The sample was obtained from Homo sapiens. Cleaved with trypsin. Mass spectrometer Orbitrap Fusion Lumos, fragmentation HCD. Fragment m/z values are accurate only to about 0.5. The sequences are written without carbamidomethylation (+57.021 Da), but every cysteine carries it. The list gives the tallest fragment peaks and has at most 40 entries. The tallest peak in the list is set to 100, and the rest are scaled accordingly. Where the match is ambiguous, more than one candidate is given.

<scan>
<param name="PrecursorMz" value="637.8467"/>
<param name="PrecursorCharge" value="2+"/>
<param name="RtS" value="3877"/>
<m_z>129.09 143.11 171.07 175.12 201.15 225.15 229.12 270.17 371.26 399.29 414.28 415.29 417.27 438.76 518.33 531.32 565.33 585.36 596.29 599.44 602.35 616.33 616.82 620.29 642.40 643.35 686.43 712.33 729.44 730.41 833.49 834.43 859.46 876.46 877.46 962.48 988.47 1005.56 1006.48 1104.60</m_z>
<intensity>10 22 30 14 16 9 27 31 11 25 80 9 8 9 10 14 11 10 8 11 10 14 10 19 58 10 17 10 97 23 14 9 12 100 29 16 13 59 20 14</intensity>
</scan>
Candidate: GIVEFSGK[Carbamyl]PAAR (90%)
PTMs: carbamylation on K8
Theoretical neutral mass: 1273.6779 Da
Precursor mass error: +0.8 ppm
Bonds covered: 8 of 11
Source protein: Non-POU domain-containing octamer-binding protein (NONO, Q15233)
Taxon: Homo sapiens
Residues whose order the peaks leave open: G1-I2, P9-A11
Labelled peaks: 143.11 (a2), 171.07 (b2), 175.12 (y1), 229.12 (y2-NH3), 270.17 (b3), 371.26 (a4), 399.29 (b4), 414.28 (y4), 415.29 (y4 iso1), 438.76 (y8++), 518.33 (a5), 585.36 (y5), 642.40 (y6), 643.35 (y6 iso1), 729.44 (y7), 730.41 (y7 iso1), 833.49 (a8), 859.46 (y8-NH3), 876.46 (y8), 877.46 (y8 iso1), 988.47 (y9-NH3), 1005.56 (y9), 1006.48 (y9 iso1), 1104.60 (y10)